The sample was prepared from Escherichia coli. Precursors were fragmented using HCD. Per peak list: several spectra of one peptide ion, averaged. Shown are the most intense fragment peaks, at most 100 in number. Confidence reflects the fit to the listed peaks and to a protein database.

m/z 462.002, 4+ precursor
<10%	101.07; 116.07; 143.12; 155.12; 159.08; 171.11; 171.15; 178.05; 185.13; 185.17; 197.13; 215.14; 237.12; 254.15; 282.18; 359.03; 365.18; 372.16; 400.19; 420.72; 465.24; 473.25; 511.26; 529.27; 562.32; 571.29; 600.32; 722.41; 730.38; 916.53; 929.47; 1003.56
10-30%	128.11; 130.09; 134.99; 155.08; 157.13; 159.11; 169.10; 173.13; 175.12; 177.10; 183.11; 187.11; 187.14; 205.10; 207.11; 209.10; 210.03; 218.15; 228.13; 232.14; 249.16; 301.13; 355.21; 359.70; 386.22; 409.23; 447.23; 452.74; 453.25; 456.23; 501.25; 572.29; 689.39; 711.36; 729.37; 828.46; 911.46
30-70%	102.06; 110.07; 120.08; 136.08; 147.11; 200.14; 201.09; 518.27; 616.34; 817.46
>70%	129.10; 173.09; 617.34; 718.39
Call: AEGKGQGTLSVVTVYHAK
Confidence in the match: 99%
Runners-up: none
Mods: none
Explained intensity: 61%
Residues whose order the peaks leave open: A1-E2, G3-Q6, G7-T8
Ions assigned: 147.11 y1 +K, 218.15 y2 +A, 355.21 y3 +H, 518.27 y4 +Y, 617.34 y5 +V, 718.39 y6 +T, 359.70 y6^2, 817.46 y7 +V, 409.23 y7^2, 916.53 y8 +V, 1003.56 y9 +S, 201.09 b2 +AE, 571.29 b6, 365.18 b8^2 +GT, 929.47 b10 +LS, 465.24 b10^2, 129.10 y1-18, 130.09 y1-17, 200.14 y2-18, 501.25 y4-17, 600.32 y5-17, 911.46 b10-18, 456.23 b10-18^2, 173.09 a2, 159.08 int. GT, 159.11 int. SV-28, 169.10 int. SV-18, 187.11 int. SV, 187.14 int. TL-28, 197.13 int. TL-18, 209.10 int. HA, 215.14 int. TL, 301.13 int. YH, 372.16 int. YHA, 400.19 int. VYH, 101.07 Q immonium, 102.06 E immonium, 110.07 H immonium, 136.08 Y immonium